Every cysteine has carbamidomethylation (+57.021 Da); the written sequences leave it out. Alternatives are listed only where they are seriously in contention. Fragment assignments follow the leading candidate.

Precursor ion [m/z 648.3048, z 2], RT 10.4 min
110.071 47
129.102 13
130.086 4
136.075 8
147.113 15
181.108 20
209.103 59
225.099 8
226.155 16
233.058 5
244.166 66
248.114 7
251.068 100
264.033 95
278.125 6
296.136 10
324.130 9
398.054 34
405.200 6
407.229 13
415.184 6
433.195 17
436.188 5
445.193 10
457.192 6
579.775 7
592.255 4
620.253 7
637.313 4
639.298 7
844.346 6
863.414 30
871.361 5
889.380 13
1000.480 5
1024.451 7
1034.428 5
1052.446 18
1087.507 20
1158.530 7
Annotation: {"y1": 147.11, "y2": 244.17, "y3": 407.23, "y7": 863.41, "y8": 1000.48, "y9": 1087.51, "y10²⁺": 579.78, "b2": 209.10, "b3": 296.14, "b4": 433.20, "b8": 889.38, "b8²⁺": 445.19, "b9": 1052.45, "y1-H2O": 129.10, "y1-NH3": 130.09, "y2-H2O": 226.16, "b3-H2O": 278.13, "b4-H2O": 415.18, "b8-H2O": 871.36, "b8-H2O²⁺": 436.19, "b9-H2O": 1034.43, "a2": 181.11, "a4": 405.20, "a9": 1024.45, "parent-H2O²⁺": 639.30, "int SH": 225.10, "int PETE": 457.19, "int PETEY": 620.25, "imm H": 110.07, "imm Y": 136.08}
Top candidate: HASHPETEYPK (prob. 0.99)
Formula: C57H82N16O19
Monoisotopic mass: 1294.5942 Da
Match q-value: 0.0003

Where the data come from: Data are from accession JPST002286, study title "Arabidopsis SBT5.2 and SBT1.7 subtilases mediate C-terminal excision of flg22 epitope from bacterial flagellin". The study sought Arabidopsis apoplastic proteases that cleave bacterial flagellin at the C-terminus of the flg22 epitope. Proteins secreted into submerged culture medium were separated by native two-dimensional electrophoresis, active gel pieces were found with a fluorescence-quenching substrate and identified by in-gel digestion proteomics. Flagellin digests made with medium from wild-type and subtilase mutant plants were compared, and the leaf apoplast proteome was compared with the submerged culture medium proteome. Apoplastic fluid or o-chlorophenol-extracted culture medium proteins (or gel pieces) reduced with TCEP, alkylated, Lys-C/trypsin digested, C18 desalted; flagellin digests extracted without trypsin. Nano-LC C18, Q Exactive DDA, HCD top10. Experimental condition: organism: Arabidopsis thaliana; strain: Columbia; material: leaf apoplastic fluid; genotype: wild type; extract: Lys-C/trypsin digest. The protease used was trypsin. The measurements used Q Exactive as the mass spectrometer and HCD for fragmentation.